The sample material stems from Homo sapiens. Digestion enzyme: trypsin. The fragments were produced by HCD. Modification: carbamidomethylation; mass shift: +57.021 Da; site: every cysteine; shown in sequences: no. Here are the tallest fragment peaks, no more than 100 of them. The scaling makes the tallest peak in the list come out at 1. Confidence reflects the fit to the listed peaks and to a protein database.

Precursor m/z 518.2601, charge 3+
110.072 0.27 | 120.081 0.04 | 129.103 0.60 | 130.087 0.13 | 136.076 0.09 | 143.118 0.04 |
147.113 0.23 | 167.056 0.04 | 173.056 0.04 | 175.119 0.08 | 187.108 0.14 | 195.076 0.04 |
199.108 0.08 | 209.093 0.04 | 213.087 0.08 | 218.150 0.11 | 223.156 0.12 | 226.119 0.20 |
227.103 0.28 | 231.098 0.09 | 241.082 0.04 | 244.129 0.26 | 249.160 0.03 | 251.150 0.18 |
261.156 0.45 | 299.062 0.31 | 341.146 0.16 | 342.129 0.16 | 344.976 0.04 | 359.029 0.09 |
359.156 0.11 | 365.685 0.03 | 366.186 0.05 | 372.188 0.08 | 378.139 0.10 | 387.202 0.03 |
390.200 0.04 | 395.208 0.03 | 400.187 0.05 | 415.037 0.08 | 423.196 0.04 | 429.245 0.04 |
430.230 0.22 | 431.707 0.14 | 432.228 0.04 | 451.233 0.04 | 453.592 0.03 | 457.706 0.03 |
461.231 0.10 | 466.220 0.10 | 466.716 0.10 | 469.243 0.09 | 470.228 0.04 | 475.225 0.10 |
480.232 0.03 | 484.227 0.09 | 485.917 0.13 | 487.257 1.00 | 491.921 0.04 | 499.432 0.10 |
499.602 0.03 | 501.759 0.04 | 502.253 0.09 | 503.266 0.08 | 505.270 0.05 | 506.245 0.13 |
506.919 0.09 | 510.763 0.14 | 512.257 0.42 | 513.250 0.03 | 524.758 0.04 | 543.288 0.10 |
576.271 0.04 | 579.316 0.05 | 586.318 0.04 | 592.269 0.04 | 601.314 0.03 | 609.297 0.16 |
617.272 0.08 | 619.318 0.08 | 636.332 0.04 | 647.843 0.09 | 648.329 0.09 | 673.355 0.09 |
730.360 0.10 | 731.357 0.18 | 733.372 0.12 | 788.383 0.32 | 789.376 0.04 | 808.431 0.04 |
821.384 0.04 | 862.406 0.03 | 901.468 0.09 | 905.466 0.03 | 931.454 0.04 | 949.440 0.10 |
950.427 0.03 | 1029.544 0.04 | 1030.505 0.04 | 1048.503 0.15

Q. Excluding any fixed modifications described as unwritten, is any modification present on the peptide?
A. The answer is no.

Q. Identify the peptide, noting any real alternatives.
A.
#1 EEHKLQDSVPENK, firm, 99%

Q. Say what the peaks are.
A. H immonium 110.072; y1-H2O 129.103; y1-NH3 130.087; y1 147.113; internal-SV 187.108; internal-PE-CO 199.108; internal-PE-H2O 209.093; internal-PE 227.103; a2 231.098; b2-H2O 241.082; y4^2 244.129; y2 261.156; internal-PEN 341.146; y3-H2O 372.188; b3-H2O 378.139; y3 390.200; internal-EHK 395.208; b7-H2O^2 431.707; y11^3 432.228; y4-H2O 469.243; y4-NH3 470.228; b8-H2O^2 475.225; b8^2 484.227; y4 487.257; b4-H2O 506.245; parent-H2O^3 512.257; b9-H2O^2 524.758; y10^2 579.316; y5 586.318; b5-H2O 619.318; y11^2 647.843; y6 673.355; y7 788.383; b7-H2O 862.406; b8-H2O 949.440; b8-NH3 950.427; b9-H2O 1048.503